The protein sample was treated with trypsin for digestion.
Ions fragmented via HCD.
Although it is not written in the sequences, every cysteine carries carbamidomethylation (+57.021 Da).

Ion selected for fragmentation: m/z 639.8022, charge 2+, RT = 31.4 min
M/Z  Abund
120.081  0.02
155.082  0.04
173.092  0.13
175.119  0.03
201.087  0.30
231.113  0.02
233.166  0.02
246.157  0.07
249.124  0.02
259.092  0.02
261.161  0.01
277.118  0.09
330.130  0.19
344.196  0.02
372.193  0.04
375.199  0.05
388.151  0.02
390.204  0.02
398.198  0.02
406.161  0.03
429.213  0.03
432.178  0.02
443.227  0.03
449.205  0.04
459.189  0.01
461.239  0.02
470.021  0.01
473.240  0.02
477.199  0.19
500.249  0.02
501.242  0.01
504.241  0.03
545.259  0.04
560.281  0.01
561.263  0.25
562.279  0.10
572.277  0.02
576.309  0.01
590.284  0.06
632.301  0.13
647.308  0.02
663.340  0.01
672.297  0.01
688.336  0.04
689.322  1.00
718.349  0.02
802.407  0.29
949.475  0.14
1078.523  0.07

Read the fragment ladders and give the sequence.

Charge 2+ and m/z 639.8022 put the neutral mass of the precursor at 1277.590 Da.

Stepping through the y ions from the C-terminus, beginning from water plus a proton (19.018):
y1 175.119: +156.101 = R
y2 246.157: +71.038 = A
y3 375.199: +129.042 = a mass that would fit E
y4 504.241: +129.042 = E
y5 561.263: +57.022 = G
y6 632.301: +71.038 = A
y7 689.322: +57.021 = G
y8 802.407: +113.085 = L/I
y9 949.475: +147.068 = F
y10 1078.523: +129.048 = E
Interval from the last y ion to the full peptide (MH+): 200.07 = a gap that could be A + E

The b ions, taken from the N-terminus, build up from a proton (1.007):
b2 201.087: +200.080 = a gap that could be A + E
b3 330.130: +129.043 = E
b4 477.199: +147.069 = F
b5 590.284: +113.085 = L/I
b6 647.308: +57.024 = G

Result: [200.080]EFLGAGE[129.042]AR, incomplete where a mass is shown. Leu and Ile weigh the same, so both are written L.

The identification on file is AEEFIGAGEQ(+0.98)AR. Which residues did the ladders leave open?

200.080 = AE (calculated 200.080)
129.042 = Q(+0.98) (calculated 129.043)
Whole peptide: calculated 1277.589 Da, measured 1277.590.

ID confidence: 99%
Peak assignments: F immonium (120.081), a2 (173.092), y1 (175.119), b2 (201.087), internal FI-28 (233.166), y2 (246.157), internal EF-28 (249.124), internal EE (259.092), internal FI (261.161), internal EF (277.118), b3 (330.130), internal EFI-18 (372.193), y3 (375.199), internal EEF-18 (388.151), internal EFI (390.204), internal EEF (406.161), a4 (449.205), b4-18 (459.189), b4 (477.199), y4 (504.241), y5 (561.263), b5-18 (572.277), b5 (590.284), y6 (632.301), b6 (647.308), y7-17 (672.297), y7 (689.322), y8 (802.407), y9 (949.475), y10 (1078.523)